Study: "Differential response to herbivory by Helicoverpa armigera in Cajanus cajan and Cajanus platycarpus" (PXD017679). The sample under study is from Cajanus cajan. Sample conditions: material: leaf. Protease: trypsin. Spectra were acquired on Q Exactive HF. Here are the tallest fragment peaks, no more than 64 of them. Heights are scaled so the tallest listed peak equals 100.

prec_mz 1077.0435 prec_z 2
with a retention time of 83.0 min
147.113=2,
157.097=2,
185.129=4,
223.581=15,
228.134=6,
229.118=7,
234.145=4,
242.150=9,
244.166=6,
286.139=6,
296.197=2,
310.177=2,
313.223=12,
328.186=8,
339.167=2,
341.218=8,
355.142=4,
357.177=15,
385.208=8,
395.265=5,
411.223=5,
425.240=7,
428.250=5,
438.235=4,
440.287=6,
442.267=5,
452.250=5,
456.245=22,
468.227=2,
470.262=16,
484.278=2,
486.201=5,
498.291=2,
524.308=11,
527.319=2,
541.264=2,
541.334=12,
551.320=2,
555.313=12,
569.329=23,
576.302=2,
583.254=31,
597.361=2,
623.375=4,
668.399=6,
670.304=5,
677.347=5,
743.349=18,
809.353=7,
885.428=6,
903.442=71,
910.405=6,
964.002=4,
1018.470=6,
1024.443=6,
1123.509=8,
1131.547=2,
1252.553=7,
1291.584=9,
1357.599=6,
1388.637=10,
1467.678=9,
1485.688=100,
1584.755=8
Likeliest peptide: LAGVEVVPPC(cam)LDPETNVESK
ID confidence: 99%
Chemical formula: C93H153N23O33S
Monoisotopic mass: 2152.0722 Da
Precursor mass error: +0.1 ppm
Share of listed intensity explained: 76%
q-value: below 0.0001
Stretches of unproven order: L1-A2, P13-E14, N16-E18
Fragment assignments:
147.113=2 y1,
157.097=2 int GV,
185.129=4 b2,
223.581=15 ?,
228.134=6 int AGV,
229.118=7 int VE,
234.145=4 y2,
242.150=9 b3,
244.166=6 ?,
286.139=6 int GVE,
296.197=2 int VVP,
310.177=2 int VEV-18,
313.223=12 a4,
328.186=8 int VEV,
339.167=2 ?,
341.218=8 b4,
355.142=4 int PPC(cam),
357.177=15 int AGVE,
385.208=8 int GVEV,
395.265=5 ?,
411.223=5 ?,
425.240=7 int EVVP,
428.250=5 ?,
438.235=4 ?,
440.287=6 ?,
442.267=5 a5,
452.250=5 b5-18,
456.245=22 ?,
468.227=2 int PPC(cam)L,
470.262=16 b5,
484.278=2 ?,
486.201=5 int PC(cam)LD,
498.291=2 ?,
524.308=11 ?,
527.319=2 ?,
541.264=2 int PETNV,
541.334=12 a6,
551.320=2 b6-18,
555.313=12 ?,
569.329=23 b6,
576.302=2 y5,
583.254=31 int PPC(cam)LD,
597.361=2 ?,
623.375=4 ?,
668.399=6 b7,
670.304=5 int PETNVE,
677.347=5 y6,
743.349=18 y13^2+,
809.353=7 ?,
885.428=6 y8-18,
903.442=71 y8,
910.405=6 ?,
964.002=4 ?,
1018.470=6 y9,
1024.443=6 ?,
1123.509=8 ?,
1131.547=2 y10,
1252.553=7 ?,
1291.584=9 y11,
1357.599=6 ?,
1388.637=10 y12,
1467.678=9 y13-18,
1485.688=100 y13,
1584.755=8 y14